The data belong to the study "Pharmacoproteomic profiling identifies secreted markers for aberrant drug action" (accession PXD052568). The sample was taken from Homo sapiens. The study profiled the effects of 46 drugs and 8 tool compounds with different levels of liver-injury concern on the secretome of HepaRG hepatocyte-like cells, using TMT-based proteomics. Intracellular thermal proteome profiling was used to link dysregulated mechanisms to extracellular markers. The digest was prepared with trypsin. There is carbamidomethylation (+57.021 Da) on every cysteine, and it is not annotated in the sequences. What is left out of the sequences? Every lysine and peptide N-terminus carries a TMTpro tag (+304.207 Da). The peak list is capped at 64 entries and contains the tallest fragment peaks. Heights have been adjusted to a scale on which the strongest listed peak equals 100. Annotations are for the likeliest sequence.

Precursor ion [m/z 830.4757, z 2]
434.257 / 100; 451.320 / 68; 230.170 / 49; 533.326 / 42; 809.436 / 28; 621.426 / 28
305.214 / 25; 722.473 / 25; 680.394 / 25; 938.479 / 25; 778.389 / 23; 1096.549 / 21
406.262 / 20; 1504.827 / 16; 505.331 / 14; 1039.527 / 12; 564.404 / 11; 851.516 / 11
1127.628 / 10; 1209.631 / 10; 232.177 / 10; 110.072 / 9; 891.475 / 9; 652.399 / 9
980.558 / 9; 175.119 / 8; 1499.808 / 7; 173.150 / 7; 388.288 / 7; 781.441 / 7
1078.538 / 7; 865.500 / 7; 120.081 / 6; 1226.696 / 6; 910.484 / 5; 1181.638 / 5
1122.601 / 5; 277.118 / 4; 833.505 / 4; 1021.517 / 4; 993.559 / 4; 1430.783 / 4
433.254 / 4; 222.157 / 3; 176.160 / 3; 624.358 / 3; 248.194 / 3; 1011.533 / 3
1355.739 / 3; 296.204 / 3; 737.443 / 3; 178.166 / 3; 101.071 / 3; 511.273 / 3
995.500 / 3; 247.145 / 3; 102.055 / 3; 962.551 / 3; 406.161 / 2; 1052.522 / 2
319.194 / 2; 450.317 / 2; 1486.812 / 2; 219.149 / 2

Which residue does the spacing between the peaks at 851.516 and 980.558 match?
The residue matching the gap of 129.042 is glutamate (E), residue mass 129.043.

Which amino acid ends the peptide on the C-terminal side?
Lysine, written K.

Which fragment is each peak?
102.055 (imm. E) | 120.081 (imm. F) | 219.149 (int. VF-CO) | 247.145 (int. VF) | 277.118 (int. FE) | 305.214 (intact tag) | 406.161 (int. FEE) | 406.262 (a1) | 434.257 (b1) | 451.320 (y1) | 505.331 (a2) | 533.326 (b2) | 564.404 (y2) | 621.426 (y3) | 652.399 (a3) | 680.394 (b3) | 722.473 (y4) | 781.441 (a4) | 809.436 (b4) | 833.505 (y5-H2O) | 851.516 (y5) | 910.484 (a5) | 938.479 (b5) | 962.551 (y6-H2O) | 980.558 (y6) | 1011.533 (a6) | 1021.517 (b6-H2O) | 1039.527 (b6) | 1078.538 (b7-H2O) | 1096.549 (b7) | 1127.628 (y7) | 1181.638 (a8) | 1209.631 (b8) | 1226.696 (y8)

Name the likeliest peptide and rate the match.
EVFEETGIK (prob. 0.99)

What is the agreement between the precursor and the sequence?
By calculation the m/z is 830.4761, which means an error of -0.5 ppm.